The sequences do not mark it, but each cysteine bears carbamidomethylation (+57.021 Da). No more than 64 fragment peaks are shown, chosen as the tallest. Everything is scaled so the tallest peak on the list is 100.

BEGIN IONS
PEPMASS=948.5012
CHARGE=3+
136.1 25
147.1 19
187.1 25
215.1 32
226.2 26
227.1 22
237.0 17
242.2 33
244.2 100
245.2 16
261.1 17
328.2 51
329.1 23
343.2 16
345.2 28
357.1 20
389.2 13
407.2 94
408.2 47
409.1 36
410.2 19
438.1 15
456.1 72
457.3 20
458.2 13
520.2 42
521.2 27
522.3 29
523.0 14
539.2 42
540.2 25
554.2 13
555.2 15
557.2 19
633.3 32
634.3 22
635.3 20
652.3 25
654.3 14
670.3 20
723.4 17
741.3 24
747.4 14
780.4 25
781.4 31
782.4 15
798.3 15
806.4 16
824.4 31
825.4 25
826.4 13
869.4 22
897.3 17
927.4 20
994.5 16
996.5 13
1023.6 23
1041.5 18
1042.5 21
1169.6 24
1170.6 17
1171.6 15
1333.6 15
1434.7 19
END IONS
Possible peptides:
- VDIQPETQTLATITYQNFFLLYPK	firm, 99%
PTMs: none
Error: +0.9 ppm
Bonds covered: 13 of 23
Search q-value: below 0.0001
From protein: Protein translocase subunit SecA (secA, Q10VW7)
Position in protein: 348-371
Organism: Trichodesmium erythraeum
Neutral mass: 2842.482 Da
Residues the ladder does not order: V1-D2, P5-A11, T12-Y15
Ions assigned: imm(Y) (136.1) | y1 (147.1) | a2 (187.1) | b2 (215.1) | y2-H2O (226.2) | y2 (244.2) | b3 (328.2) | y3-H2O (389.2) | y3 (407.2) | b4-H2O (438.1) | b4 (456.1) | b4 iso1 (457.3) | y4 (520.2) | y5 (633.3) | a6 (654.3) | b14-H2O++ (747.4) | y6 (780.4) | y13++ (824.4) | y7 (927.4) | b9-H2O (994.5) | b18-H2O++ or y8-H2O (1023.6) | y8 (1041.5) | y9 (1169.6) | y9 iso1 (1170.6)

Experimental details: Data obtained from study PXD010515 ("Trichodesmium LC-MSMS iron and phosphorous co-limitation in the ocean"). Taxon: Trichodesmium erythraeum IMS101. Sample details: strain: IMS101. Enzyme: trypsin. Measured on Orbitrap Fusion. Fragment m/z values are accurate only to about 0.5.